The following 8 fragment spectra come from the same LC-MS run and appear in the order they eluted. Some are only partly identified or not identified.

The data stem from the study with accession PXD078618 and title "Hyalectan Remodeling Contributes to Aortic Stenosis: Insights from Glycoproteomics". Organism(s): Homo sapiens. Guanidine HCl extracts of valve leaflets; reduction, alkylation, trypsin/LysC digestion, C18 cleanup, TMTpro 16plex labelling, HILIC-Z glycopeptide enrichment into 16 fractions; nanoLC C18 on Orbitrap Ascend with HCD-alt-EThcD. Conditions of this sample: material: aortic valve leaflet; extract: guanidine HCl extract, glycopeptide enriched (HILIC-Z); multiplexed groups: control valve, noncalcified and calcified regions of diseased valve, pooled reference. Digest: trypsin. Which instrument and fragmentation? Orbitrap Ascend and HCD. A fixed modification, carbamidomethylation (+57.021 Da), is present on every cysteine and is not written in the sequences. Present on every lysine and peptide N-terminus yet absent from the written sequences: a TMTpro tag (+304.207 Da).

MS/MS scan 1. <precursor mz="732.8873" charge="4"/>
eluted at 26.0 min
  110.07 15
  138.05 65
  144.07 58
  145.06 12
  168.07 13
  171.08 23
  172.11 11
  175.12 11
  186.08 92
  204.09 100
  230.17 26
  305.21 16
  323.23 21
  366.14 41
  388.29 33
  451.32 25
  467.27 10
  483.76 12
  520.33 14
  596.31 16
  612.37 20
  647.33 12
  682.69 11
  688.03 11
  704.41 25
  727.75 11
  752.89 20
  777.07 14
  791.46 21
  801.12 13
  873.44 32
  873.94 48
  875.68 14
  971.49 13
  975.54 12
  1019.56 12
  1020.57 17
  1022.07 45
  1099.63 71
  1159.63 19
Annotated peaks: no ion series assigned
Match: none found
Observed mass: 2927.520 Da

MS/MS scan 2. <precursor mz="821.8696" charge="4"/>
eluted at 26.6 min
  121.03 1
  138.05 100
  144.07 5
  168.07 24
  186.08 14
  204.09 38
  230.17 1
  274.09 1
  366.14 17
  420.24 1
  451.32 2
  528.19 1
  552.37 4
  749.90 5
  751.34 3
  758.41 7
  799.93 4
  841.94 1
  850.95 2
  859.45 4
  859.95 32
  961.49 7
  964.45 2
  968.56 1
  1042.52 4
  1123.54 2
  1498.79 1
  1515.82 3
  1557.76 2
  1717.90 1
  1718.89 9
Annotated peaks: 138.05: HexNAc fragment oxonium, 144.07: HexNAc fragment oxonium, 168.07: HexNAc-2H2O oxonium, 186.08: HexNAc-H2O oxonium, 204.09: HexNAc oxonium, 366.14: HexHexNAc oxonium, 420.24: b1, 451.32: y1, 528.19: Hex2HexNAc oxonium, 552.37: y2, 751.34: b4, 758.41: Y0++, 859.95: Y1++, 961.49: Y2++, 964.45: b6, 1042.52: Y3++, 1123.54: Y4++, 1515.82: Y0, 1718.89: Y1
Match: DSEDNVTK, glycosylated (about 1769 Da of glycan, composition uncertain)
Confidence in the match: high, 90%
Observed mass: 3283.449 Da

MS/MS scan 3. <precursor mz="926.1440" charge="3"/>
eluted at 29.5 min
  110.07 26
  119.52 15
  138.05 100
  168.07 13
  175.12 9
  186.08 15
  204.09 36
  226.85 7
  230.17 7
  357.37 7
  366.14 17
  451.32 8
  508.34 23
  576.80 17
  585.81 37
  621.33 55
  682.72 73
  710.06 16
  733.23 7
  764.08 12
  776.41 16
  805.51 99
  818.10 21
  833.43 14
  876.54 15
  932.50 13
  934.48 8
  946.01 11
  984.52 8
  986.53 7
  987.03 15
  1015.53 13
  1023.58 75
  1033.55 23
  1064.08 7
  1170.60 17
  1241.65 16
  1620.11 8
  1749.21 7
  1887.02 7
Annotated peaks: 110.07: immonium H, 138.05: HexNAc fragment oxonium, 168.07: HexNAc-2H2O oxonium, 186.08: HexNAc-H2O oxonium, 204.09: HexNAc oxonium, 366.14: HexHexNAc oxonium, 451.32: y1, 508.34: y2, 576.80: b9-H2O++, 585.81: b9++, 621.33: b10++, 682.72: Y0+++, 776.41: b5, 805.51: y5, 833.43: b6, 876.54: y6, 932.50: b7, 1015.53: b8-H2O, 1023.58: Y0++, 1033.55: b8, 1170.60: b9, 1241.65: b10
Match: STGPEGVTHAPSLGK, carrying O-linked sugar of composition HexNAc2Hex2 (+730.264 Da) at an undetermined site
Confidence in the match: high, 90%
Observed mass: 2775.410 Da

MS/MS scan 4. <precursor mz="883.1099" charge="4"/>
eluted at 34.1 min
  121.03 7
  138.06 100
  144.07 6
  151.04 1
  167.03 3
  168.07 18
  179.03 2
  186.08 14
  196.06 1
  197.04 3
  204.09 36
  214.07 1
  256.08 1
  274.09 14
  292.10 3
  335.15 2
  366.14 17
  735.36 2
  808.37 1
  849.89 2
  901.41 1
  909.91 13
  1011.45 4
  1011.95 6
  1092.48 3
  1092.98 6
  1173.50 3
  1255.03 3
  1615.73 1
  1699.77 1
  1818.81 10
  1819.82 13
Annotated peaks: 138.06: HexNAc fragment oxonium, 144.07: HexNAc fragment oxonium, 168.07: HexNAc-2H2O oxonium, 186.08: HexNAc-H2O oxonium, 204.09: HexNAc oxonium, 274.09: NeuAc-H2O oxonium, 292.10: NeuAc oxonium, 335.15: y2, 366.14: HexHexNAc oxonium, 735.36: b3, 808.37: Y0++, 909.91: Y1++, 1011.45: Y2++, 1011.95: Y2++ isotope, 1092.48: Y3++, 1092.98: Y3++ isotope, 1173.50: Y4++, 1615.73: Y0, 1818.81: Y1, 1819.82: Y1 isotope
Match: EWDN[+1913.6770]TTTECR
Confidence in the match: high, 90%
Modifications: an N-glycan of composition HexNAc4Hex5NeuAc1 on N4
Theoretical neutral mass: 3528.4039 Da
Explained intensity: 91%
Bond coverage: 2 of 9
Observed mass: 3528.410 Da

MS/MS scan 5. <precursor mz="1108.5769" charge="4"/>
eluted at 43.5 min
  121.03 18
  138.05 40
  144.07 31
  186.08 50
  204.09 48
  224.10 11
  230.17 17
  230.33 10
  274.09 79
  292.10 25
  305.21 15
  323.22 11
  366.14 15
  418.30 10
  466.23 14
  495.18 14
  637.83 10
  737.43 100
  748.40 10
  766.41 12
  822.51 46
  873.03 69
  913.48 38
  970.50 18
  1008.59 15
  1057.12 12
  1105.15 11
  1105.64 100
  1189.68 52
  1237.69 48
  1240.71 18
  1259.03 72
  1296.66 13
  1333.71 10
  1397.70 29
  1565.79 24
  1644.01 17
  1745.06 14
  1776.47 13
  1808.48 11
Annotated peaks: 138.05: HexNAc fragment oxonium, 144.07: HexNAc fragment oxonium, 186.08: HexNAc-H2O oxonium, 204.09: HexNAc oxonium, 274.09: NeuAc-H2O oxonium, 292.10: NeuAc oxonium, 305.21: tag ion, 366.14: HexHexNAc oxonium, 418.30: b1, 466.23: internal PPGVD, 737.43: y15+++, 748.40: b4-H2O, 766.41: b4, 822.51: y9++, 873.03: y10++, 913.48: b5, 970.50: b6, 1008.59: y13++, 1057.12: y14++, 1105.64: y15++, 1189.68: y17++, 1259.03: Y0+++, 1296.66: b10, 1333.71: b11-CH4SO, 1397.70: b11, 1565.79: b13, 1644.01: y9, 1745.06: y10
Match: IM[+15.9949]NSFGPSAATPAPPGVDTPPPSRPEKK with O-linked sugar of composition HexNAc1Hex1NeuAc1 (+656.228 Da) (unlocalised)
Confidence in the match: high, 90%
Observed mass: 4430.278 Da

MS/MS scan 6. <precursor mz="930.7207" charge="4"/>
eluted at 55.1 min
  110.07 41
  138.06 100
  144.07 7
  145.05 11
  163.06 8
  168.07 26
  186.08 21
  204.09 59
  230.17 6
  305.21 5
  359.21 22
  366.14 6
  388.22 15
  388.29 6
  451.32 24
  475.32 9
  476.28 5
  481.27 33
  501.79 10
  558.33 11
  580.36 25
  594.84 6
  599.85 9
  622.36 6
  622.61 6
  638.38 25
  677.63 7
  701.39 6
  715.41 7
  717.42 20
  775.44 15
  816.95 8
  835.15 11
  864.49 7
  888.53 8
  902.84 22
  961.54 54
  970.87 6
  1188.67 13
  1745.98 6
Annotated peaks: 110.07: immonium H, 138.06: HexNAc fragment oxonium, 144.07: HexNAc fragment oxonium, 168.07: HexNAc-2H2O oxonium, 186.08: HexNAc-H2O oxonium, 204.09: HexNAc oxonium, 305.21: tag ion, 359.21: y3++, 366.14: HexHexNAc oxonium, 388.22: b4++, 451.32: y1, 475.32: b2, 481.27: y5++, 501.79: b6++, 558.33: b7++, 580.36: y2, 594.84: y8++, 599.85: b8-H2O++, 638.38: b3, 715.41: b11++, 717.42: y3, 775.44: b4, 835.15: Y0+++, 864.49: y4, 888.53: b5, 902.84: Y1+++, 961.54: y5, 1188.67: y8
Match: GLYHLN[+1216.4229]LTVGGIPFHEK
Confidence in the match: high, 90%
Modifications: an N-glycan of composition HexNAc2Hex5 on N6
Theoretical neutral mass: 3718.8473 Da
Explained intensity: 88%
Bond coverage: 13 of 16
Observed mass: 3718.854 Da

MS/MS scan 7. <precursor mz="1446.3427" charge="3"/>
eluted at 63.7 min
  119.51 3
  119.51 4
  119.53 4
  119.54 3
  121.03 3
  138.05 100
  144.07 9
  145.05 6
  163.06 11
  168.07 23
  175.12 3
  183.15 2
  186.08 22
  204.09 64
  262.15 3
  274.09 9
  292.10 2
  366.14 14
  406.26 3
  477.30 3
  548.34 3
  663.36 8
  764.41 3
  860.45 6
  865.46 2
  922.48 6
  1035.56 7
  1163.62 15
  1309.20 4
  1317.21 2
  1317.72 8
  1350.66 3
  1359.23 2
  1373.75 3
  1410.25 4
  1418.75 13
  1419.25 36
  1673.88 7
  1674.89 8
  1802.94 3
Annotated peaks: 138.05: HexNAc fragment oxonium, 144.07: HexNAc fragment oxonium, 168.07: HexNAc-2H2O oxonium, 175.12: y1, 186.08: HexNAc-H2O oxonium, 204.09: HexNAc oxonium, 262.15: y2, 366.14: HexHexNAc oxonium, 406.26: b1, 477.30: b2, 548.34: b3, 663.36: b4, 764.41: b5, 865.46: b6, 922.48: b7, 1035.56: b8, 1163.62: b9, 1317.21: Y0++, 1373.75: b11, 1418.75: Y1++, 1419.25: Y1++ isotope
Match: TAADTTGLQPILNQFTPANISR plus an N-glycan near 1703 Da; its composition is open, taking the precursor as the M+1 isotope peak
Confidence in the match: high, 90%
Observed mass: 4336.006 Da

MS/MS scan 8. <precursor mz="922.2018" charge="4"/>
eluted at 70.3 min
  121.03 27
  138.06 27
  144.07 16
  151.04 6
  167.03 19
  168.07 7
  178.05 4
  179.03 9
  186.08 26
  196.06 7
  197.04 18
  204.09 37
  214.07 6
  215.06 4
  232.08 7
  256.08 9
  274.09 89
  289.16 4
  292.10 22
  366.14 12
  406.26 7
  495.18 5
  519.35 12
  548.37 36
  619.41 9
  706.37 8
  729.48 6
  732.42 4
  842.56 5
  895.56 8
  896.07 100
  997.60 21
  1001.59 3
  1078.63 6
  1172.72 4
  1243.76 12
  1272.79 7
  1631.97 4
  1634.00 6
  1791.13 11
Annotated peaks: 138.06: HexNAc fragment oxonium, 144.07: HexNAc fragment oxonium, 168.07: HexNAc-2H2O oxonium, 186.08: HexNAc-H2O oxonium, 204.09: HexNAc oxonium, 274.09: NeuAc-H2O oxonium, 292.10: NeuAc oxonium, 366.14: HexHexNAc oxonium, 406.26: b1, 519.35: b2, 548.37: y2, 619.41: y3, 729.48: b4, 842.56: b5, 896.07: Y0++, 997.60: Y1++, 1172.72: b8, 1243.76: b9, 1272.79: y9, 1791.13: Y0
Match: TLPILTTQAPK + O-linked sugar of composition HexNAc2Hex2NeuAc4 (+1894.646 Da) (site open)
Confidence in the match: high, 90%
Observed mass: 3684.778 Da